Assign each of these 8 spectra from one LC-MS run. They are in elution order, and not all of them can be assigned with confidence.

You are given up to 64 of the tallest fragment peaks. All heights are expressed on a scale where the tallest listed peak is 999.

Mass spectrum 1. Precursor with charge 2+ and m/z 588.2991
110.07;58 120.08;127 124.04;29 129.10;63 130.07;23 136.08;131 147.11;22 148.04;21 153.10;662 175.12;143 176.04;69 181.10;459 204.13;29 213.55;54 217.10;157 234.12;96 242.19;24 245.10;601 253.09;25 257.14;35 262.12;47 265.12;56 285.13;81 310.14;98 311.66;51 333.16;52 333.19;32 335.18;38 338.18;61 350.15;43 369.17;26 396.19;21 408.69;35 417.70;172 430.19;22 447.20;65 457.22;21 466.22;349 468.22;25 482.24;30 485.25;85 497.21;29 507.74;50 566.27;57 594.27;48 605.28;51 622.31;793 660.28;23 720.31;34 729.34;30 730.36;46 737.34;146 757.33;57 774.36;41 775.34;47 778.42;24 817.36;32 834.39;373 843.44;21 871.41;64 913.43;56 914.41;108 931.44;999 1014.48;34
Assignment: NFAITFFMGK
Confidence: 90%
Close rivals: none
Share of listed intensity explained: 16%
Precursor neutral mass: 1174.584 Da
Assignments:
110.07;58 [n/a] 120.08;127 [immonium F] 124.04;29 [n/a] 129.10;63 [y1-H2O] 130.07;23 [n/a] 136.08;131 [n/a] 147.11;22 [y1] 148.04;21 [n/a] 153.10;662 [n/a] 175.12;143 [n/a] 176.04;69 [n/a] 181.10;459 [n/a] 204.13;29 [y2] 213.55;54 [n/a] 217.10;157 [n/a] 234.12;96 [a2] 242.19;24 [n/a] 245.10;601 [b2-NH3] 253.09;25 [n/a] 257.14;35 [n/a] 262.12;47 [b2] 265.12;56 [n/a] 285.13;81 [n/a] 310.14;98 [n/a] 311.66;51 [n/a] 333.16;52 [b3] 333.19;32 [n/a] 335.18;38 [y3] 338.18;61 [n/a] 350.15;43 [n/a] 369.17;26 [n/a] 396.19;21 [n/a] 408.69;35 [n/a] 417.70;172 [n/a] 430.19;22 [n/a] 447.20;65 [n/a] 457.22;21 [n/a] 466.22;349 [n/a] 468.22;25 [n/a] 482.24;30 [y4] 485.25;85 [n/a] 497.21;29 [n/a] 507.74;50 [n/a] 566.27;57 [n/a] 594.27;48 [n/a] 605.28;51 [n/a] 622.31;793 [n/a] 660.28;23 [n/a] 720.31;34 [n/a] 729.34;30 [n/a] 730.36;46 [y6] 737.34;146 [n/a] 757.33;57 [n/a] 774.36;41 [n/a] 775.34;47 [n/a] 778.42;24 [n/a] 817.36;32 [n/a] 834.39;373 [n/a] 843.44;21 [y7] 871.41;64 [n/a] 913.43;56 [n/a] 914.41;108 [n/a] 931.44;999 [n/a] 1014.48;34 [n/a]

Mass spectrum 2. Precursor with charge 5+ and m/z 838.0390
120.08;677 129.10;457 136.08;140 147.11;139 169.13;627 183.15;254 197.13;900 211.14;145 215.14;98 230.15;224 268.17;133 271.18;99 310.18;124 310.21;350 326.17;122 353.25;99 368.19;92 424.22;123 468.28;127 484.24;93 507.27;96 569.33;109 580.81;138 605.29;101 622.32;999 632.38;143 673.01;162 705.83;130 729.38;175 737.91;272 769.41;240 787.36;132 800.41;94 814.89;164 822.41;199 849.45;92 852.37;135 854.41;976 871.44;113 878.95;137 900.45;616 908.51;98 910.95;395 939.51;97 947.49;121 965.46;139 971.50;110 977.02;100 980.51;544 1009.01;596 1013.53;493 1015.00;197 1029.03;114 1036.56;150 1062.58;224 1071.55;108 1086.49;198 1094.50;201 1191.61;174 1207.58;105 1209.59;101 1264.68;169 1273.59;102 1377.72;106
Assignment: LPGISETAMIFAGVDVTKEPIPVLPTVHYNM(ox)GGIPTNYK
Confidence: 90%
Close rivals: none
Share of listed intensity explained: 72%
Precursor neutral mass: 4185.159 Da
Assignments:
120.08;677 [immonium F] 129.10;457 [y1-H2O] 136.08;140 [immonium Y] 147.11;139 [y1] 169.13;627 [internal PV-CO] 183.15;254 [a2] 197.13;900 [internal PV] 211.14;145 [b2] 215.14;98 [n/a] 230.15;224 [internal TK] 268.17;133 [b3] 271.18;99 [n/a] 310.18;124 [y2] 310.21;350 [internal IPV] 326.17;122 [n/a] 353.25;99 [n/a] 368.19;92 [n/a] 424.22;123 [y3] 468.28;127 [b5] 484.24;93 [internal PGISE] 507.27;96 [n/a] 569.33;109 [n/a] 580.81;138 [n/a] 605.29;101 [y5-NH3] 622.32;999 [y5] 632.38;143 [n/a] 673.01;162 [y18(3+)] 705.83;130 [y12(2+)] 729.38;175 [n/a] 737.91;272 [n/a] 769.41;240 [b8] 787.36;132 [n/a] 800.41;94 [n/a] 814.89;164 [n/a] 822.41;199 [y15-CH4SO(2+)] 849.45;92 [y8] 852.37;135 [n/a] 854.41;976 [y15(2+)] 871.44;113 [n/a] 878.95;137 [y16-CH4SO(2+)] 900.45;616 [b9] 908.51;98 [n/a] 910.95;395 [y16(2+)] 939.51;97 [n/a] 947.49;121 [n/a] 965.46;139 [n/a] 971.50;110 [b19-H2O(2+)] 977.02;100 [y18-CH4SO(2+)] 980.51;544 [b19(2+)] 1009.01;596 [y18(2+)] 1013.53;493 [b10] 1015.00;197 [n/a] 1029.03;114 [b20(2+)] 1036.56;150 [n/a] 1062.58;224 [n/a] 1071.55;108 [n/a] 1086.49;198 [n/a] 1094.50;201 [n/a] 1191.61;174 [n/a] 1207.58;105 [n/a] 1209.59;101 [y11-CH4SO] 1264.68;169 [n/a] 1273.59;102 [y11] 1377.72;106 [n/a]

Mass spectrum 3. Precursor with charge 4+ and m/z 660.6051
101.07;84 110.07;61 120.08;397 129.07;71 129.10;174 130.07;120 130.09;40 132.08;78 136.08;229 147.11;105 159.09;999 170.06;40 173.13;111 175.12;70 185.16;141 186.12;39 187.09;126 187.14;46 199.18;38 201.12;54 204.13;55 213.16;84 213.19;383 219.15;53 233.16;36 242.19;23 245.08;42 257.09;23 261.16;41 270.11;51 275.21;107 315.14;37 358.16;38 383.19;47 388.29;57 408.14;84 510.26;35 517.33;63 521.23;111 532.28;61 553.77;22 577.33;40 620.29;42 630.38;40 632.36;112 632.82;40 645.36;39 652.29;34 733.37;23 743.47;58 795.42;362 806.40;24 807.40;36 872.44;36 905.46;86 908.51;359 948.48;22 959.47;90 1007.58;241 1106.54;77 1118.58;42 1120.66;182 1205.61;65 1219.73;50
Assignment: GAWSNVLRGM(ox)GGAFVLVLYDEIKK
Confidence: 50%
Close rivals: GAWSNVLRGM(ox)GGAFVLVLYDELKK (confidence 50%)
The sequence fits with Ile and with Leu.
Precursor neutral mass: 2638.391 Da
Assignments for the leading candidate:
101.07;84 [a2] 110.07;61 [n/a] 120.08;397 [immonium F] 129.07;71 [b2] 129.10;174 [y1-H2O] 130.07;120 [n/a] 130.09;40 [y1-NH3] 132.08;78 [n/a] 136.08;229 [immonium Y] 147.11;105 [y1] 159.09;999 [immonium W] 170.06;40 [n/a] 173.13;111 [n/a] 175.12;70 [n/a] 185.16;141 [internal VL-CO] 186.12;39 [n/a] 187.09;126 [n/a] 187.14;46 [n/a] 199.18;38 [n/a] 201.12;54 [n/a] 204.13;55 [n/a] 213.16;84 [internal VL] 213.19;383 [n/a] 219.15;53 [n/a] 233.16;36 [n/a] 242.19;23 [internal IK] 245.08;42 [internal DE] 257.09;23 [n/a] 261.16;41 [n/a] 270.11;51 [n/a] 275.21;107 [y2] 315.14;37 [b3] 358.16;38 [internal DEI] 383.19;47 [n/a] 388.29;57 [y3] 408.14;84 [internal YDE] 510.26;35 [n/a] 517.33;63 [y4] 521.23;111 [internal LYDE] 532.28;61 [n/a] 553.77;22 [n/a] 577.33;40 [n/a] 620.29;42 [n/a] 630.38;40 [n/a] 632.36;112 [y5] 632.82;40 [n/a] 645.36;39 [n/a] 652.29;34 [n/a] 733.37;23 [n/a] 743.47;58 [n/a] 795.42;362 [y6] 806.40;24 [n/a] 807.40;36 [n/a] 872.44;36 [n/a] 905.46;86 [n/a] 908.51;359 [y7] 948.48;22 [n/a] 959.47;90 [n/a] 1007.58;241 [y8] 1106.54;77 [n/a] 1118.58;42 [n/a] 1120.66;182 [y9] 1205.61;65 [n/a] 1219.73;50 [y10]

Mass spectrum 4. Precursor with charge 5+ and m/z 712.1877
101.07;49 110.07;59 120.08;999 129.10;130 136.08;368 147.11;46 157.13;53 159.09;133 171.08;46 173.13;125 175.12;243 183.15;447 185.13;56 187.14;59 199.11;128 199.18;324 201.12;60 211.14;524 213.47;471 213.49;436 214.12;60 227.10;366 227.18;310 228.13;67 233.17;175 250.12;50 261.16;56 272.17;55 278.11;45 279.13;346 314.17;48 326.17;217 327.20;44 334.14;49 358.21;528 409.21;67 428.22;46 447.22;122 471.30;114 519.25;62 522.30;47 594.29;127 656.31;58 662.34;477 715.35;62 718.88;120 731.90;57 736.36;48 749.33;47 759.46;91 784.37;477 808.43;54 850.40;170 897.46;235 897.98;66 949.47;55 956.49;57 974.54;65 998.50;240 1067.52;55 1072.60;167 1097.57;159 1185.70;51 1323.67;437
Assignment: LLVQDKFEVLNYTSIPIFLPEVTIGAHQTDR
Confidence: 90%
Close rivals: none
Share of listed intensity explained: 71%
Precursor neutral mass: 3555.902 Da
Assignments:
101.07;49 [immonium Q] 110.07;59 [immonium H] 120.08;999 [immonium F] 129.10;130 [n/a] 136.08;368 [immonium Y] 147.11;46 [n/a] 157.13;53 [n/a] 159.09;133 [n/a] 171.08;46 [n/a] 173.13;125 [internal SI-CO] 175.12;243 [y1] 183.15;447 [internal IP-CO] 185.13;56 [n/a] 187.14;59 [n/a] 199.11;128 [internal PE-CO] 199.18;324 [a2] 201.12;60 [internal SI] 211.14;524 [internal IP] 213.47;471 [n/a] 213.49;436 [n/a] 214.12;60 [n/a] 227.10;366 [internal PE] 227.18;310 [b2] 228.13;67 [internal VQ] 233.17;175 [internal IF-CO] 250.12;50 [internal NY-CO] 261.16;56 [internal IF] 272.17;55 [n/a] 278.11;45 [internal NY] 279.13;346 [n/a] 314.17;48 [n/a] 326.17;217 [internal PEV] 327.20;44 [internal VLN] 334.14;49 [n/a] 358.21;528 [internal PIF] 409.21;67 [n/a] 428.22;46 [n/a] 447.22;122 [n/a] 471.30;114 [internal IPIF] 519.25;62 [y4] 522.30;47 [n/a] 594.29;127 [n/a] 656.31;58 [y5] 662.34;477 [y12(2+)] 715.35;62 [n/a] 718.88;120 [y13(2+)] 731.90;57 [b12(2+)] 736.36;48 [n/a] 749.33;47 [n/a] 759.46;91 [n/a] 784.37;477 [y7] 808.43;54 [n/a] 850.40;170 [n/a] 897.46;235 [y8] 897.98;66 [n/a] 949.47;55 [n/a] 956.49;57 [n/a] 974.54;65 [n/a] 998.50;240 [y9] 1067.52;55 [n/a] 1072.60;167 [b9] 1097.57;159 [y10] 1185.70;51 [b10] 1323.67;437 [y12]

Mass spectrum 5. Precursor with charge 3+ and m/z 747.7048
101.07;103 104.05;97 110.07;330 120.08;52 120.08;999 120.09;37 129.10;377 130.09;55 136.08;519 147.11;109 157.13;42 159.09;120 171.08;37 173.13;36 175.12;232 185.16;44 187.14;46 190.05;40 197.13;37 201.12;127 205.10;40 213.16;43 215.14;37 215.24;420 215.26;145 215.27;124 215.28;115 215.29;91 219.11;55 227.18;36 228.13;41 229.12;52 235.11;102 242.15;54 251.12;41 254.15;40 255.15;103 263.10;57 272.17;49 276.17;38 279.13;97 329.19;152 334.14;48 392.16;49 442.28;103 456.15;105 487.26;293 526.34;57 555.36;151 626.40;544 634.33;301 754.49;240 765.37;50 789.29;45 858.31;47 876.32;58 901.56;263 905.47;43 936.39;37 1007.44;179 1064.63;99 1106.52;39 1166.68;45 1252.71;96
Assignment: (ac)-M(ox)EHFDASLSTYFKALLGPR
Confidence: 99%
Close rivals: none
Share of listed intensity explained: 58%
Precursor neutral mass: 2240.093 Da
Assignments:
101.07;103 [n/a] 104.05;97 [immonium M] 110.07;330 [immonium H] 120.08;52 [n/a] 120.08;999 [immonium F] 120.09;37 [n/a] 129.10;377 [n/a] 130.09;55 [n/a] 136.08;519 [immonium Y] 147.11;109 [n/a] 157.13;42 [n/a] 159.09;120 [n/a] 171.08;37 [n/a] 173.13;36 [internal SL-CO] 175.12;232 [y1] 185.16;44 [n/a] 187.14;46 [n/a] 190.05;40 [b1] 197.13;37 [n/a] 201.12;127 [internal SL] 205.10;40 [n/a] 213.16;43 [n/a] 215.14;37 [n/a] 215.24;420 [n/a] 215.26;145 [n/a] 215.27;124 [n/a] 215.28;115 [n/a] 215.29;91 [n/a] 219.11;55 [n/a] 227.18;36 [internal LL] 228.13;41 [n/a] 229.12;52 [n/a] 235.11;102 [internal FD-CO] 242.15;54 [n/a] 251.12;41 [n/a] 254.15;40 [n/a] 255.15;103 [y2-NH3] 263.10;57 [internal FD] 272.17;49 [y2] 276.17;38 [internal FK] 279.13;97 [n/a] 329.19;152 [y3] 334.14;48 [internal FDA] 392.16;49 [b3-CH4SO] 442.28;103 [y4] 456.15;105 [b3] 487.26;293 [n/a] 526.34;57 [n/a] 555.36;151 [y5] 626.40;544 [y6] 634.33;301 [n/a] 754.49;240 [y7] 765.37;50 [n/a] 789.29;45 [b6] 858.31;47 [b7-H2O] 876.32;58 [b7] 901.56;263 [y8] 905.47;43 [n/a] 936.39;37 [n/a] 1007.44;179 [n/a] 1064.63;99 [y9] 1106.52;39 [n/a] 1166.68;45 [n/a] 1252.71;96 [y11]

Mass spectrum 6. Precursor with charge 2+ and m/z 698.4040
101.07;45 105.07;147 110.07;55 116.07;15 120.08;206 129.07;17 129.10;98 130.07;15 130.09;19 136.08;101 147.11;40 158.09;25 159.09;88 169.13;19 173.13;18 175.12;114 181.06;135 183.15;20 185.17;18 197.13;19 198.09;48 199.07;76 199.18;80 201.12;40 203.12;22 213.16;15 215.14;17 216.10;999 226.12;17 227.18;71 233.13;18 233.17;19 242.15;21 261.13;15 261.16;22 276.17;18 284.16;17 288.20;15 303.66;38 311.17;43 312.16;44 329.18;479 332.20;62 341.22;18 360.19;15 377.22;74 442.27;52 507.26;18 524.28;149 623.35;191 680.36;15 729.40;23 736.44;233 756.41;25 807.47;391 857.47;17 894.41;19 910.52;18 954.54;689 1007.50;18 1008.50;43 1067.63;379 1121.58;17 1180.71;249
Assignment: SQLLFALVFTTR
Confidence: 75%
Close rivals: SQILFALVFTTR (confidence 25%)
The sequence fits with Ile and with Leu.
Precursor neutral mass: 1394.793 Da
Assignments for the leading candidate:
101.07;45 [immonium Q] 105.07;147 [n/a] 110.07;55 [n/a] 116.07;15 [n/a] 120.08;206 [immonium F] 129.07;17 [n/a] 129.10;98 [n/a] 130.07;15 [n/a] 130.09;19 [n/a] 136.08;101 [n/a] 147.11;40 [n/a] 158.09;25 [y1-NH3] 159.09;88 [n/a] 169.13;19 [n/a] 173.13;18 [n/a] 175.12;114 [y1] 181.06;135 [n/a] 183.15;20 [n/a] 185.17;18 [internal LV-CO] 197.13;19 [n/a] 198.09;48 [b2-H2O] 199.07;76 [b2-NH3] 199.18;80 [internal LL-CO] 201.12;40 [n/a] 203.12;22 [n/a] 213.16;15 [internal LV] 215.14;17 [n/a] 216.10;999 [b2] 226.12;17 [n/a] 227.18;71 [internal LL] 233.13;18 [n/a] 233.17;19 [internal LF-CO] 242.15;21 [internal QL] 261.13;15 [n/a] 261.16;22 [internal LF] 276.17;18 [y2] 284.16;17 [n/a] 288.20;15 [n/a] 303.66;38 [n/a] 311.17;43 [b3-H2O] 312.16;44 [b3-NH3] 329.18;479 [b3] 332.20;62 [internal LFA] 341.22;18 [n/a] 360.19;15 [y3-NH3] 377.22;74 [y3] 442.27;52 [b4] 507.26;18 [y4-NH3] 524.28;149 [y4] 623.35;191 [y5] 680.36;15 [n/a] 729.40;23 [n/a] 736.44;233 [y6] 756.41;25 [n/a] 807.47;391 [y7] 857.47;17 [n/a] 894.41;19 [n/a] 910.52;18 [n/a] 954.54;689 [y8] 1007.50;18 [n/a] 1008.50;43 [n/a] 1067.63;379 [y9] 1121.58;17 [n/a] 1180.71;249 [y10]

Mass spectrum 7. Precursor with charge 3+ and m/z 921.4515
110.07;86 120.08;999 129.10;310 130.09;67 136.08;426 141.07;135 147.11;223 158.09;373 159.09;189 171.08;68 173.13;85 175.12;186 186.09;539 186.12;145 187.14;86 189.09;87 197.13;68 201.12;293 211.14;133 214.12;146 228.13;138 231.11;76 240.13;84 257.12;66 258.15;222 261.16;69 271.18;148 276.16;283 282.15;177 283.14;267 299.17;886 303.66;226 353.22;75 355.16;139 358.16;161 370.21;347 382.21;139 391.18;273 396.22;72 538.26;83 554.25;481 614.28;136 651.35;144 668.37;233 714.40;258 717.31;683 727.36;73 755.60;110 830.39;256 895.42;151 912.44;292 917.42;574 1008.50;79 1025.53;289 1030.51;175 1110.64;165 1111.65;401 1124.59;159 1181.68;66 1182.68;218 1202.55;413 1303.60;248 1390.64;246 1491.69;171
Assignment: NALAANIDEIVFTSTGDISIYYDEK
Confidence: 99%
Close rivals: none
Share of listed intensity explained: 74%
Precursor neutral mass: 2761.333 Da
Assignments:
110.07;86 [n/a] 120.08;999 [immonium F] 129.10;310 [y1-H2O] 130.09;67 [y1-NH3] 136.08;426 [immonium Y] 141.07;135 [n/a] 147.11;223 [y1] 158.09;373 [a2] 159.09;189 [n/a] 171.08;68 [internal TS-H2O] 173.13;85 [internal IS-CO] 175.12;186 [n/a] 186.09;539 [b2] 186.12;145 [n/a] 187.14;86 [n/a] 189.09;87 [internal TS] 197.13;68 [n/a] 201.12;293 [internal IS] 211.14;133 [n/a] 214.12;146 [n/a] 228.13;138 [internal NI] 231.11;76 [n/a] 240.13;84 [n/a] 257.12;66 [internal AAN] 258.15;222 [y2-H2O] 261.16;69 [n/a] 271.18;148 [a3] 276.16;283 [y2] 282.15;177 [b3-NH3] 283.14;267 [n/a] 299.17;886 [b3] 303.66;226 [n/a] 353.22;75 [n/a] 355.16;139 [n/a] 358.16;161 [internal IDE] 370.21;347 [b4] 382.21;139 [n/a] 391.18;273 [y3] 396.22;72 [n/a] 538.26;83 [b6-NH3] 554.25;481 [y4] 614.28;136 [n/a] 651.35;144 [b7-NH3] 668.37;233 [b7] 714.40;258 [n/a] 717.31;683 [y5] 727.36;73 [n/a] 755.60;110 [n/a] 830.39;256 [y6] 895.42;151 [b9-NH3] 912.44;292 [b9] 917.42;574 [y7] 1008.50;79 [b10-NH3] 1025.53;289 [b10] 1030.51;175 [y8] 1110.64;165 [n/a] 1111.65;401 [n/a] 1124.59;159 [b11] 1181.68;66 [n/a] 1182.68;218 [n/a] 1202.55;413 [y10] 1303.60;248 [y11] 1390.64;246 [y12] 1491.69;171 [y13]

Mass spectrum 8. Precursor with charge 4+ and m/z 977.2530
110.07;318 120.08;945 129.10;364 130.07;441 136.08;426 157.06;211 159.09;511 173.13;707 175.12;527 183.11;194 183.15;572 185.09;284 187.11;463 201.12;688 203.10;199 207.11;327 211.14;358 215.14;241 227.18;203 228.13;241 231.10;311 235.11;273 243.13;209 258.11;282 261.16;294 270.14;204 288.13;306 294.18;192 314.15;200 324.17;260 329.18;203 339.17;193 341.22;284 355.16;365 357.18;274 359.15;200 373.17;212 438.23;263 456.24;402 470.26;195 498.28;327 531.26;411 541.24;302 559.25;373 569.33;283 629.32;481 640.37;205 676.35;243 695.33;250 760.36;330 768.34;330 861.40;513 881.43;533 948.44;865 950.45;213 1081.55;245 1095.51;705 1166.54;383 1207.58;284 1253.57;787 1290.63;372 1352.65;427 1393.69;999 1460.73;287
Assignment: FSPLTTNLINLLAENGRLSNTQGVVSAFSTMMSVHR
Confidence: 90%
Close rivals: none
Share of listed intensity explained: 36%
Precursor neutral mass: 3904.983 Da
Assignments:
110.07;318 [immonium H] 120.08;945 [immonium F] 129.10;364 [n/a] 130.07;441 [n/a] 136.08;426 [n/a] 157.06;211 [n/a] 159.09;511 [n/a] 173.13;707 [n/a] 175.12;527 [y1] 183.11;194 [n/a] 183.15;572 [n/a] 185.09;284 [n/a] 187.11;463 [n/a] 201.12;688 [n/a] 203.10;199 [n/a] 207.11;327 [a2] 211.14;358 [n/a] 215.14;241 [n/a] 227.18;203 [n/a] 228.13;241 [n/a] 231.10;311 [n/a] 235.11;273 [b2] 243.13;209 [n/a] 258.11;282 [n/a] 261.16;294 [n/a] 270.14;204 [n/a] 288.13;306 [n/a] 294.18;192 [n/a] 314.15;200 [b3-H2O] 324.17;260 [internal SVH] 329.18;203 [internal TNL] 339.17;193 [n/a] 341.22;284 [internal NLI] 355.16;365 [n/a] 357.18;274 [n/a] 359.15;200 [n/a] 373.17;212 [n/a] 438.23;263 [n/a] 456.24;402 [n/a] 470.26;195 [n/a] 498.28;327 [y4] 531.26;411 [n/a] 541.24;302 [n/a] 559.25;373 [n/a] 569.33;283 [n/a] 629.32;481 [y5] 640.37;205 [internal PLTTNL] 676.35;243 [n/a] 695.33;250 [n/a] 760.36;330 [y6] 768.34;330 [n/a] 861.40;513 [y7] 881.43;533 [n/a] 948.44;865 [y8] 950.45;213 [n/a] 1081.55;245 [n/a] 1095.51;705 [y9] 1166.54;383 [y10] 1207.58;284 [n/a] 1253.57;787 [y11] 1290.63;372 [n/a] 1352.65;427 [y12] 1393.69;999 [n/a] 1460.73;287 [n/a]

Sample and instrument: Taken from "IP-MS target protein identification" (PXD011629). The digest was prepared with trypsin. MS/MS fragmentation: HCD.